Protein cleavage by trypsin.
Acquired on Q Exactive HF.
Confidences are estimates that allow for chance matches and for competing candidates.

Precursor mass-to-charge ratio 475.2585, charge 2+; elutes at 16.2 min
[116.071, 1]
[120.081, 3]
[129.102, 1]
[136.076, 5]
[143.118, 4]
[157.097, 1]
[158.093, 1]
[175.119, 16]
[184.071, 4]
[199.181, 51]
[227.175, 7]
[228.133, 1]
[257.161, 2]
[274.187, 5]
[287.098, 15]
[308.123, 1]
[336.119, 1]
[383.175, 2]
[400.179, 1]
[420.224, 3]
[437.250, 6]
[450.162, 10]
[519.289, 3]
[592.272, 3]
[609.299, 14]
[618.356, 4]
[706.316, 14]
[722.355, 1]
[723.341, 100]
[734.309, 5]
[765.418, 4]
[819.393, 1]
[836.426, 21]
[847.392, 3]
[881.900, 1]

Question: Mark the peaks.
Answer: 136.076 (imm. Y); 158.093 (y1-NH3); 175.119 (y1); 199.181 (a2); 227.175 (b2); 228.133 (int. IN); 257.161 (y2-NH3); 274.187 (y2); 287.098 (int. ND(cam)); 308.123 (int. D(cam)Y-CO); 336.119 (int. D(cam)Y); 400.179 (int. IND(cam)); 420.224 (y3-NH3); 437.250 (y3); 450.162 (int. ND(cam)Y); 592.272 (y4-NH3); 609.299 (y4); 706.316 (y5-NH3); 723.341 (y5); 819.393 (y6-NH3); 836.426 (y6)

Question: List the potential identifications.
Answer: LIND(cam)YVR (probable, 90%)

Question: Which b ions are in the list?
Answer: b2.

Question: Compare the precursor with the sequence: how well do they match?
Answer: Calc. m/z 475.2587, error -0.5 ppm.

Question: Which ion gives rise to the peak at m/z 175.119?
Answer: Ion y1 is the peak at m/z 175.119: the last residue (R), charge 1+.